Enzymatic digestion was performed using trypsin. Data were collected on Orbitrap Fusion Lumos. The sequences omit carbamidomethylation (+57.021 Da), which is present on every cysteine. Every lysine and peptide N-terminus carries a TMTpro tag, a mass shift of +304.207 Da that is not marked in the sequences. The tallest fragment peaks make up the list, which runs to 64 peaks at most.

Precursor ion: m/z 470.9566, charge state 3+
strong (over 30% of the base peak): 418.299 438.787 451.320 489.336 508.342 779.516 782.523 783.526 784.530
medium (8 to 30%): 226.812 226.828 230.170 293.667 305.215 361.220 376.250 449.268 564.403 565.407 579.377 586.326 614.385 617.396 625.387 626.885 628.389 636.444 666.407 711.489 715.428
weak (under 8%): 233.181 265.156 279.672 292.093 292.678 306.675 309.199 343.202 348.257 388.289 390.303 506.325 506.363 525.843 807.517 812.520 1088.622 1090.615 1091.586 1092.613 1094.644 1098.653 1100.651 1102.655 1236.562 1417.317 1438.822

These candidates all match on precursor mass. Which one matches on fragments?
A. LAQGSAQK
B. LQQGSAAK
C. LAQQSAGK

Option: C; peptide: LAQQSAGK.

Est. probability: 99%
Peaks accounted for: 305.215 tag ion; 390.303 a1; 418.299 b1; 451.320 y1; 489.336 b2; 508.342 y2; 579.377 y3; 617.396 b3; 666.407 y4